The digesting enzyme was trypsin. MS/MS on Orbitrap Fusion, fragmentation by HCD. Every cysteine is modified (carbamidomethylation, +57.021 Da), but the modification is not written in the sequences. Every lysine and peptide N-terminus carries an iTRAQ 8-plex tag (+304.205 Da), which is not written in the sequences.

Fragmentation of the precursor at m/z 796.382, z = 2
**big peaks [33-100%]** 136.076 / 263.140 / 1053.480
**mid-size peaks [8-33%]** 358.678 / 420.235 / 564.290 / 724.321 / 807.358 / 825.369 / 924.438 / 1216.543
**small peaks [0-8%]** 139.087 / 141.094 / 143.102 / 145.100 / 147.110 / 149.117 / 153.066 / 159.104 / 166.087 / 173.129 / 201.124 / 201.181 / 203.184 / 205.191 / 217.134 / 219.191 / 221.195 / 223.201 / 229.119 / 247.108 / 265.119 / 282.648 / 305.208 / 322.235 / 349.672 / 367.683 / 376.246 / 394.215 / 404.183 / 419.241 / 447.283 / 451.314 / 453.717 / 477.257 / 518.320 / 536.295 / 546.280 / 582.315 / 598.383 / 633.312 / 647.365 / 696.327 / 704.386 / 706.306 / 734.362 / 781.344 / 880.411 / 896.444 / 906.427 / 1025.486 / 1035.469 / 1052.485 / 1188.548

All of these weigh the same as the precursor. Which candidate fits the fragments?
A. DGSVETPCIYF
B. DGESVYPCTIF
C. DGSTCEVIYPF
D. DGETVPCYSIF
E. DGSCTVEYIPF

The answer is E, DGSCTVEYIPF. Matched fragment ions of the b and y series: 4 for A, 3 for B, 7 for C, 3 for D and 10 for E.

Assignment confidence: almost certain, 99%
Ion assignments: {"y(1)+": 166.087, "y(2)+": 263.140, "b(1)+": 420.235, "b(2)+": 477.257, "b(3)+": 564.290, "b(4)+": 724.321, "b(5)+": 825.369, "b(6)+": 924.438, "b(7)+": 1053.480, "b(8)+": 1216.543, "b(3)-H2O+": 546.280, "b(4)-H2O+": 706.306, "b(5)-H2O+": 807.358, "b(6)-H2O+": 906.427, "b(7)-H2O+": 1035.469, "a(3)+": 536.295, "a(4)+": 696.327, "a(6)+": 896.444, "a(7)+": 1025.486, "a(8)+": 1188.548, "internal TV-CO": 173.129, "internal TV": 201.124, "internal VE": 229.119, "imm. Y": 136.076}